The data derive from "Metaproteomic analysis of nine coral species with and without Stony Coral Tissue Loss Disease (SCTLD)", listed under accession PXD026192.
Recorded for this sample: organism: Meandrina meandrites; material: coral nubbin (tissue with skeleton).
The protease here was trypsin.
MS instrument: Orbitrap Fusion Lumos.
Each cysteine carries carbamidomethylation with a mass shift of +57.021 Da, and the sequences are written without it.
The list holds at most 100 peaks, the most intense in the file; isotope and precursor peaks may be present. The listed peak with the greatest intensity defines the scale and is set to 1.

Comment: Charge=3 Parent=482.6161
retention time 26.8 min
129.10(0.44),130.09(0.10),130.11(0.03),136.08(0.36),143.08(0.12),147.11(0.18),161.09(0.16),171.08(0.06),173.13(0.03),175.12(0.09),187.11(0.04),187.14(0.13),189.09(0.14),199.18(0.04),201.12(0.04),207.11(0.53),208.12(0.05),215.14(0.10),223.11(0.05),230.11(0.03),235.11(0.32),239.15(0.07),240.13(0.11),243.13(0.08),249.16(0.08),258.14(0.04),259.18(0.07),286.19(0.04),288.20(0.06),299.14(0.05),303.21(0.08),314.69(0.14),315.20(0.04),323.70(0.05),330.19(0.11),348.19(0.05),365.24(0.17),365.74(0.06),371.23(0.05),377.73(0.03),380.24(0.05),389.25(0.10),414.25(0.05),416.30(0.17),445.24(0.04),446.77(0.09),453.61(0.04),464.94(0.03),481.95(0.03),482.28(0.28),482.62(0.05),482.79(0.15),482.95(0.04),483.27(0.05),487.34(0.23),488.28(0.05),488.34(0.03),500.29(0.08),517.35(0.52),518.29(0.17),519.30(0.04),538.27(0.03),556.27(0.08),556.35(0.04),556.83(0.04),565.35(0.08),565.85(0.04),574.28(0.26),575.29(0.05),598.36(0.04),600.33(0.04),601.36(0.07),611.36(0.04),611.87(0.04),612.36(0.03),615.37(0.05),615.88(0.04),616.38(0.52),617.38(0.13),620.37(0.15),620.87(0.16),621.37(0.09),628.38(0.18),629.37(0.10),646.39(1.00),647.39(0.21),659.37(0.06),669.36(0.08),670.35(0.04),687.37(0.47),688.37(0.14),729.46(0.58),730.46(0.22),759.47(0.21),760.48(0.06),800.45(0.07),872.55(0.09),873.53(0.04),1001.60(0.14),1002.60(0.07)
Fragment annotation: no ion series assigned
Assignment: unassigned
Measured neutral mass: 1444.826 Da